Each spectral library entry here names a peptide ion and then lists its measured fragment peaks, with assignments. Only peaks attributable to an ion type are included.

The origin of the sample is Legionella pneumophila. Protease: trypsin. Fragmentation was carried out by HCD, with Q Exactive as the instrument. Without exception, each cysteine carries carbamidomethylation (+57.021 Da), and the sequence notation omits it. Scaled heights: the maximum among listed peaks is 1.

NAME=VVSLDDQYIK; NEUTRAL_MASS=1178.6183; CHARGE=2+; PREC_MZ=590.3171
101.071:0.020 = imm Q
129.102:0.042 = y1-H2O
130.086:0.029 = y1-NH3
136.076:0.036 = imm Y
147.113:0.061 = y1
159.113:0.013 = VS-CO internal
171.149:1.000 = a2
173.128:0.145 = SL-CO internal
187.108:0.042 = VS internal
199.144:0.352 = b2
201.123:0.060 = SL internal
260.197:0.041 = y2
268.165:0.095 = b3-H2O
286.176:0.088 = b3
359.119:0.050 = DDQ internal
407.156:0.017 = DQY internal
423.260:0.057 = y3
431.177:0.013 = SLDD internal
522.183:0.079 = DDQY internal
533.309:0.020 = y4-H2O
534.292:0.036 = y4-NH3
551.319:0.091 = y4
666.346:0.153 = y5
764.344:0.018 = y6-NH3
781.373:0.389 = y6
894.457:0.099 = y7
963.478:0.029 = y8-H2O
981.489:0.629 = y8
1080.557:0.051 = y9
//
Match probability: 99%

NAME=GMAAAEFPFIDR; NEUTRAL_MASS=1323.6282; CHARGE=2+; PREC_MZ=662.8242
104.053:0.093 = imm M
115.087:0.094 = AA-CO internal
120.081:0.291 = imm F
143.082:0.215 = AA internal
161.074:0.352 = a2
175.119:0.363 = y1
189.069:0.653 = b2
201.087:0.092 = AE internal
201.123:0.095 = ID-CO internal
214.119:0.083 = AAA internal
229.118:0.080 = ID internal
260.106:0.801 = b3
272.124:0.086 = AAE internal
277.118:0.227 = EF internal
303.148:0.125 = a4
331.143:0.205 = b4
402.177:0.276 = b5
503.225:0.113 = a6
513.210:0.195 = b6-H2O
531.220:0.141 = b6
647.351:1.000 = y5
794.420:0.830 = y6
905.451:0.093 = y7-H2O
923.462:0.706 = y7
994.499:0.864 = y8
1065.536:0.418 = y9
1136.573:0.262 = y10
//
Match probability: 99%

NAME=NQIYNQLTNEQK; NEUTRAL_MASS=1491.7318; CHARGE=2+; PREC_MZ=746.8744
101.071:0.064 = imm Q
129.102:0.045 = y1-H2O
130.086:0.033 = y1-NH3
136.076:0.054 = imm Y
147.113:0.096 = y1
198.087:0.031 = TN-H2O internal
215.114:0.044 = a2
215.139:0.030 = LT internal
216.098:0.045 = TN internal
226.082:0.326 = b2-NH3
243.109:1.000 = b2
257.161:0.042 = y2-H2O
258.145:0.049 = y2-NH3
275.171:0.064 = y2
339.166:0.078 = b3-NH3
345.140:0.031 = TNE internal
356.192:0.433 = b3
386.203:0.056 = y3-H2O
404.214:0.036 = y3
406.172:0.025 = YNQ internal
518.257:0.139 = y4
619.304:0.224 = y5
732.389:0.170 = y6
744.333:0.026 = b6-NH3
843.420:0.057 = y7-NH3
860.447:0.072 = y7
974.490:0.235 = y8
1120.529:0.065 = y9-NH3
1137.553:0.479 = y9
1250.637:0.245 = y10
//
Match probability: 99%

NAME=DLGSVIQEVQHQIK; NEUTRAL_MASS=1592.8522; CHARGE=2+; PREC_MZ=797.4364
110.072:0.169 = imm H
129.102:0.198 = y1-H2O
130.086:0.160 = y1-NH3
147.113:0.319 = y1
201.123:0.861 = a2
226.119:0.250 = GSV-H2O internal
229.118:0.657 = b2
242.150:0.139 = IQ internal
244.129:0.123 = GSV internal
260.197:0.221 = y2
266.125:0.114 = QH internal
286.140:0.428 = b3
355.161:0.942 = b4-H2O
370.245:0.141 = y3-H2O
371.229:0.102 = y3-NH3
373.172:0.572 = b4
388.255:0.192 = y3
444.245:0.121 = a5
454.230:0.847 = b5-H2O
472.240:0.317 = b5
525.315:0.553 = y4
561.817:0.196 = y9^2+
585.325:0.136 = b6
611.351:0.144 = y10^2+
653.373:0.268 = y5
654.868:0.121 = y11^2+
683.378:0.340 = y12^2+
752.441:0.397 = y6
788.923:0.110 = parent-NH3^2+
881.484:0.520 = y7
991.533:0.169 = y8-H2O
992.516:0.439 = y8-NH3
1009.543:0.775 = y8
1122.627:1.000 = y9
1221.695:0.206 = y10
1365.749:0.144 = y12
//
Match probability: 99%

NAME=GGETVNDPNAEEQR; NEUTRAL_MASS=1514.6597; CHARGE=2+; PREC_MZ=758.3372
102.055:0.029 = imm E
115.050:0.053 = b2
173.128:0.073 = TV-CO internal
175.119:0.049 = y1
187.071:0.023 = GE internal
201.123:0.049 = TV internal
213.087:0.053 = DP internal
214.118:0.019 = VN internal
216.098:0.017 = a3
230.077:0.015 = ND internal
231.097:0.068 = ET internal
244.093:0.094 = b3
270.108:0.025 = GET-H2O internal
288.118:0.020 = GET internal
297.156:0.022 = TVN-H2O internal
303.177:0.099 = y2
315.165:0.019 = TVN internal
327.130:0.195 = b4-H2O
329.145:0.020 = VND internal
345.140:0.136 = b4
416.213:0.058 = a5
422.201:0.026 = y7^2+
426.198:0.151 = b5-H2O
430.193:0.022 = TVND internal
432.220:0.080 = y3
444.209:0.054 = b5
540.241:0.015 = b6-H2O
541.225:0.029 = b6-NH3
561.262:0.070 = y4
632.300:0.053 = y5
655.267:0.018 = b7-H2O
656.251:0.023 = b7-NH3
673.279:0.024 = b7
746.342:0.040 = y6
825.384:0.017 = y7-H2O
826.369:0.033 = y7-NH3
843.395:1.000 = y7
958.422:0.199 = y8
1055.438:0.046 = y9-NH3
1072.465:0.494 = y9
1171.534:0.108 = y10
1272.583:0.025 = y11
//
Match probability: 99%